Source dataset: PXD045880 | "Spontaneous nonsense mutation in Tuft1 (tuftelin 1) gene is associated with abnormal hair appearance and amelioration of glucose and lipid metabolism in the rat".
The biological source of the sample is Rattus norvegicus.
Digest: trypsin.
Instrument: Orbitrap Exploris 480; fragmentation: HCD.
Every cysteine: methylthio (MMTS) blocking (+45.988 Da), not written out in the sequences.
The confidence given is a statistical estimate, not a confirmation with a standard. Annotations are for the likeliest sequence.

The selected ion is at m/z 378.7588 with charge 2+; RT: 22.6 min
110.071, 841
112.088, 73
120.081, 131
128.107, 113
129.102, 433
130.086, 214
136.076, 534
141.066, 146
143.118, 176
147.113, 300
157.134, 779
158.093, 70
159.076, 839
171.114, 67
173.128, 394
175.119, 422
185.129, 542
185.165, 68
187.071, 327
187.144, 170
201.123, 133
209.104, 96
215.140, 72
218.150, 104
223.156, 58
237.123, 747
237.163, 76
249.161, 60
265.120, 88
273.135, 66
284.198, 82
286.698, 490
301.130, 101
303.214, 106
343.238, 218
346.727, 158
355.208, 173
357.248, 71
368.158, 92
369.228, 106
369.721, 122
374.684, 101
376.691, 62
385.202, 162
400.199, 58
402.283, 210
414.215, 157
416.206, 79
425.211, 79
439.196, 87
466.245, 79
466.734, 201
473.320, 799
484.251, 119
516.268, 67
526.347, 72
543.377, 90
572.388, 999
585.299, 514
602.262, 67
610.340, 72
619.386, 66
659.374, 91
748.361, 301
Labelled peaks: 112.088 = Imm-R-NH3 | 157.134 = a2 | 158.093 = y1-NH3 | 175.119 = y1 | 185.129 = b2 | 237.163 = y4++ | 284.198 = b3 | 286.698 = y5++ | 303.214 = y2 | 343.238 = y6++ | 402.283 = y3 | 473.320 = y4 | 572.388 = y5
Leading candidate: ALVAVKR - very high, 99%
PTMs: none
Molecular formula: C34H65N11O8
Error: +1.7 ppm
Share of listed intensity explained: 34%
Cleavages seen: 6 of 6
Probably mixed in: DAVTYTEHAK (3+), giving 147.113 = y1 | 187.071 = b2 | 218.150 = y2 | 355.208 = y3 | 484.251 = y4 | 585.299 = y5 | 748.361 = y6